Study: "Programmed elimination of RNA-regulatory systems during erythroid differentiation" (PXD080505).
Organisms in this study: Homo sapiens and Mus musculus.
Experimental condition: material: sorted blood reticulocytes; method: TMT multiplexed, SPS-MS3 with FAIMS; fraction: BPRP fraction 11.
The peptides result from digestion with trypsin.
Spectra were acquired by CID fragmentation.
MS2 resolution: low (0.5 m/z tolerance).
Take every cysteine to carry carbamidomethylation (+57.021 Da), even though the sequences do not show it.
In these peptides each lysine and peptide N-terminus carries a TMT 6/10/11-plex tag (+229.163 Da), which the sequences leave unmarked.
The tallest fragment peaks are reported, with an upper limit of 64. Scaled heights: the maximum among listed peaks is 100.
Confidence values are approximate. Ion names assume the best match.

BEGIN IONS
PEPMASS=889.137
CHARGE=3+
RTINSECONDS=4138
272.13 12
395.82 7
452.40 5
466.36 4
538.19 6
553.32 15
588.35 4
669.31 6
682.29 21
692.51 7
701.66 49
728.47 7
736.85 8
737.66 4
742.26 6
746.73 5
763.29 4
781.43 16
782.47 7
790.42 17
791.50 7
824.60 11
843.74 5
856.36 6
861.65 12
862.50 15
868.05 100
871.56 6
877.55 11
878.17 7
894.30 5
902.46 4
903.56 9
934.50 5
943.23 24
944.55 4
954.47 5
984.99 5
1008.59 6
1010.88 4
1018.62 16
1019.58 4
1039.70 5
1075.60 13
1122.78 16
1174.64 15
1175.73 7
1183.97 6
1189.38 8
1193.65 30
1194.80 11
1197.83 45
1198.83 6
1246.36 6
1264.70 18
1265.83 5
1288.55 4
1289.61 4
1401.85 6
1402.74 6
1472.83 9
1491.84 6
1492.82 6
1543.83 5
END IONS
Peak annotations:
y2 +PR: 272.13
y4 +GH: 466.36
y5 +S: 553.32
y6 +E: 682.29
y7 +V: 781.43
y9 +NL: 1008.59
y10 +N: 1122.78
y11 +A: 1193.65
y12 +A: 1264.70
y14 +NL: 1491.84
y16++ +GV: 824.60
b5: 790.42
b6 +I: 903.56
b7 +D: 1018.62
b8 +G: 1075.60
b9 +V: 1174.64
b11 +NL: 1401.85
b11++: 701.66
b12 +A: 1472.83
b12++: 736.85
b13 +A: 1543.83
b16++ +NNL: 943.23
b21++: 1197.83
b22++ +P: 1246.36
b15-H2O++ or y8-NH3: 877.55
y7 iso1: 782.47
b5 iso1: 791.50
b7 iso1: 1019.58
b9 iso1: 1175.73
y11 iso1: 1194.80
y12 iso1: 1265.83
b11 iso1: 1402.74
y14 iso1: 1492.82
Likeliest peptide: TLM(+15.99)AQIDGVNLAANNLVESGHPR (high, 99%)
Modifications: oxidation on M3; Monoisotopic mass: 2664.3856 Da; Explained intensity: 62%; Bonds covered: 15 of 22; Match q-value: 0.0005; From protein: Spectrin beta chain, erythrocytic (Sptb, P15508); Location: 891-913; Observed mass: 2664.389 Da; Residues the ladder does not order: T1-Q5, N10-L11, N15-L16, G20-H21